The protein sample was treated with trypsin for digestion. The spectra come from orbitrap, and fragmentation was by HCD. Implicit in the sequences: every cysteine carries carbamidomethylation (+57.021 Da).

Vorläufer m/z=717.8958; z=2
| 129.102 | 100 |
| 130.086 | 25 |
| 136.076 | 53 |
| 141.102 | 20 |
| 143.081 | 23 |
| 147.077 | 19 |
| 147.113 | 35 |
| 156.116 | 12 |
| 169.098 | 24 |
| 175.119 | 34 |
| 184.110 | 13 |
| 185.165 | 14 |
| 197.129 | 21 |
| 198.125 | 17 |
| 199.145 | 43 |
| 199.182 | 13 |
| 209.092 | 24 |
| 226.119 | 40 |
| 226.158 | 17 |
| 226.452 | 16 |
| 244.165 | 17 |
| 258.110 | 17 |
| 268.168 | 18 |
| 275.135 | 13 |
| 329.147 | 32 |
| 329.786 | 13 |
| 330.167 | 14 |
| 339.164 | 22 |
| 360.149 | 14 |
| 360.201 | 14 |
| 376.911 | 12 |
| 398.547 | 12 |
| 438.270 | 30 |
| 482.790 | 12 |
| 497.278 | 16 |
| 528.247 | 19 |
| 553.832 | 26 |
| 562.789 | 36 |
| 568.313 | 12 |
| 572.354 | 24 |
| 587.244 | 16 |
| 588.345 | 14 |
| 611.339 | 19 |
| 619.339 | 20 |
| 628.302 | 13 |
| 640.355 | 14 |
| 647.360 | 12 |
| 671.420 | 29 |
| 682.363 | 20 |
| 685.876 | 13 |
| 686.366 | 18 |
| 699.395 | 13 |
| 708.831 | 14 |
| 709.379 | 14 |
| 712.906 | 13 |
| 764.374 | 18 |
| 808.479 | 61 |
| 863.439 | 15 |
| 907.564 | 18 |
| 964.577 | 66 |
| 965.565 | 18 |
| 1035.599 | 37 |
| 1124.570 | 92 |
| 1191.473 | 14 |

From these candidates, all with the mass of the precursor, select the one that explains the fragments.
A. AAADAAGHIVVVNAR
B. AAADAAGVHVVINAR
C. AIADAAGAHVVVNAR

(B)
b and y ions that find a matching peak: 12 for A, 16 for B and 4 for C.

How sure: 99%
Annotated peaks: y1 = 175.119, y3 = 360.201, y5 = 572.354, y6 = 671.420, y7 = 808.479, y8 = 907.564, y9 = 964.577, y9++ = 482.790, y10 = 1035.599, y11++ = 553.832, y12++ = 611.339, b2 = 143.081, b4 = 329.147, b7 = 528.247, b9 = 764.374, b10 = 863.439, precursor-NH3++ = 709.379, int(AAD) = 258.110